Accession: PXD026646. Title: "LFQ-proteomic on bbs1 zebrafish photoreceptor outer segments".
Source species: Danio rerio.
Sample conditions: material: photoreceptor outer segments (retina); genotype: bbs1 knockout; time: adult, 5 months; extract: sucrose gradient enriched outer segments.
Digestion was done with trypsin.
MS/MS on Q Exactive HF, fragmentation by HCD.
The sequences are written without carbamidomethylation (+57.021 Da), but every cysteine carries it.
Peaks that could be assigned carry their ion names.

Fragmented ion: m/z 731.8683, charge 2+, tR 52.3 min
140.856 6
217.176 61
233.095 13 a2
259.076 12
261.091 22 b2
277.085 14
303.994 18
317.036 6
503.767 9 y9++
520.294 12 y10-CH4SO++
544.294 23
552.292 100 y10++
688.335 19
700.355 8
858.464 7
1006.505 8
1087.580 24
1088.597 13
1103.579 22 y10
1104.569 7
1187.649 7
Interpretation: EMVPPTVIM(+15.99)SSQK 80%; alternatively EM(+15.99)VPPTVIMSSQK 10%
Too few site-determining ions to place the modification firmly.
Source protein: NADH dehydrogenase [ubiquinone] 1 alpha subcomplex subunit 7 (ndufa7, Q6DGM9); Position in protein: 62-74; Protein's organism: Danio rerio; Measured neutral mass: 1461.722 Da